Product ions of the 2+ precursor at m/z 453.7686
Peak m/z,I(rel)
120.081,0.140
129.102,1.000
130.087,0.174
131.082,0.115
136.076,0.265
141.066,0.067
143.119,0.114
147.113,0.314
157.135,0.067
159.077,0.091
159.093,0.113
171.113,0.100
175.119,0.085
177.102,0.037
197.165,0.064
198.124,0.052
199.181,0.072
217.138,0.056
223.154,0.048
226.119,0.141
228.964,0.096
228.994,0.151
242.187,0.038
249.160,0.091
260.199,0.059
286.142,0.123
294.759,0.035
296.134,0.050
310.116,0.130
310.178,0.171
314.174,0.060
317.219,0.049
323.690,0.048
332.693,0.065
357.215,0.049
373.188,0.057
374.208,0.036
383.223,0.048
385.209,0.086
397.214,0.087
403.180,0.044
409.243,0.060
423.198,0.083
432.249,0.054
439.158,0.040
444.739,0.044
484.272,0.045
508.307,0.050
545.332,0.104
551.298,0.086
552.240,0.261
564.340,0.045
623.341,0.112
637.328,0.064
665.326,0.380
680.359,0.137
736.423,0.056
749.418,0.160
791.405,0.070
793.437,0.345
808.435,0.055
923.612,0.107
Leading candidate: LGIDVVYK [99%]
Mods: none; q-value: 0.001; Observed mass: 905.523 Da
Marked peaks:
y1-H2O 129.102
y1-NH3 130.087
immonium Y 136.076
a2 143.119
y1 147.113
b2 171.113
int. GID 286.142
y2 310.178
int. GIDV 385.209
y3 409.243
y4 508.307
y5 623.341
y6 736.423
y7 793.437

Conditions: The sample: organism: Metallosphaera javensis; material: whole cells; treatment: none (host monoculture). Digest: trypsin. The fragmentation method was HCD, and the measurements were made on Orbitrap Exploris 480.